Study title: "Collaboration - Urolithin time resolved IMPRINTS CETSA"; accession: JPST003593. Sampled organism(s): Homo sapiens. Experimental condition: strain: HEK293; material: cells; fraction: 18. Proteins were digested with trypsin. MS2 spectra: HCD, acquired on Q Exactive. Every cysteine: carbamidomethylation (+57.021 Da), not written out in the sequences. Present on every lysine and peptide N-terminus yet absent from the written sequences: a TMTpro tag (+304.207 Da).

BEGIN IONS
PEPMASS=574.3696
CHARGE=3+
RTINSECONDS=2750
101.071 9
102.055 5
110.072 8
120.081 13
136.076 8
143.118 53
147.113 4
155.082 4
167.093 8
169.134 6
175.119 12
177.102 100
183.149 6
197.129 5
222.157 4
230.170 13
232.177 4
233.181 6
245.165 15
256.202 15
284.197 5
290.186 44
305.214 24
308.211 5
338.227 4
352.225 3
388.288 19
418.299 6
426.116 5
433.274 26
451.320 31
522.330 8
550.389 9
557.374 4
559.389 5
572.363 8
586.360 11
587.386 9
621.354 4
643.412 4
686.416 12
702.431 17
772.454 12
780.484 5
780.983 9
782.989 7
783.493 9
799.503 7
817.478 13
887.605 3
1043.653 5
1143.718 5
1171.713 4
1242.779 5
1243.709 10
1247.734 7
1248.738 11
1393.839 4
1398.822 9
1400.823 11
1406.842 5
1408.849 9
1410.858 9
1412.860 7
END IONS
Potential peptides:
1. IREIVQQVK | probable, 90%
Mods: only the fixed ones | Calculated monoisotopic mass: 1720.0856 Da | Explained intensity: 20% | Protein: Insulin-like growth factor 2 mRNA-binding protein 2 (IGF2BP2, Q9Y6M1) | Residues: 575-583 | Taxon: Homo sapiens | Precursor neutral mass: 1720.087 Da
Annotated peaks: imm(Q) (101.07), imm(E) (102.06), whole tag (305.21), b3++ (352.23), b1 (418.30), y1 (451.32), b6++ (522.33), y2 (550.39), b2-NH3 (557.37), b7++ (586.36), b3-NH3 (686.42), b4-NH3 (799.50), b6 (1043.65), a7 (1143.72), b7 (1171.71)